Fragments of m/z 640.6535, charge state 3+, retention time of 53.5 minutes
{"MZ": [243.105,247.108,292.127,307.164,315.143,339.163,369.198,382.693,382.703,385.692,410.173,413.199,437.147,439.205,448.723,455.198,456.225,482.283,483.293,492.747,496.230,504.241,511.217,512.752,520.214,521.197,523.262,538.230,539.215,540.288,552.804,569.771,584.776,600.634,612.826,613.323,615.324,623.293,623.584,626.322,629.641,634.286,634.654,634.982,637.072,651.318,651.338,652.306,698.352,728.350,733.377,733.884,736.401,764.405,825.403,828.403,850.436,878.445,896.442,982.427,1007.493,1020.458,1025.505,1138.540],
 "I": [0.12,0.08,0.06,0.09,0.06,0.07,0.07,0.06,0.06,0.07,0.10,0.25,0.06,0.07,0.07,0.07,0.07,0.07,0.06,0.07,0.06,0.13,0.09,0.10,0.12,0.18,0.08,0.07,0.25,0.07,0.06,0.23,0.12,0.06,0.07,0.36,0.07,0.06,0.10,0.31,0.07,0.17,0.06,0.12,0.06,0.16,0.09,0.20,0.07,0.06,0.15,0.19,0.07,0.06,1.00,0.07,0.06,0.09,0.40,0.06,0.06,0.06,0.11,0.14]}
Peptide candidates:
#1 QYYTLLNQAPDMLH[+57.0215]R | 0.75
Explained peaks: 369.198 y2, 482.283 y3, 613.323 y4, 307.164 y4 2+, 728.350 y5, 825.403 y6, 413.199 y6 2+, 448.723 y7 2+, 512.752 y8 2+, 1138.540 y9, 569.771 y9 2+, 626.322 y10 2+, 733.377 y12 2+, 292.127 b2, 455.198 b3, 896.442 b7, 504.241 y8-NH3 2+, 538.230 b4-H2O, 539.215 b4-NH3, 651.318 b5-H2O, 652.306 b5-NH3, 764.405 b6-H2O, 878.445 b7-H2O, 1007.493 b8-NH3, 634.654 p-H2O 3+, 634.982 p-NH3 3+, 733.884 y12 2+ isotope

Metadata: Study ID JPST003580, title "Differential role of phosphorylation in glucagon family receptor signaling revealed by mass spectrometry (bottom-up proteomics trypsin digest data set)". Taxon: Homo sapiens. Recorded for this sample: strain: FreeStyle 293-F; material: cells; treatment: biotinylated GCGR antagonist; dose: 1 µM; time: 10 min. Cleaved with trypsin.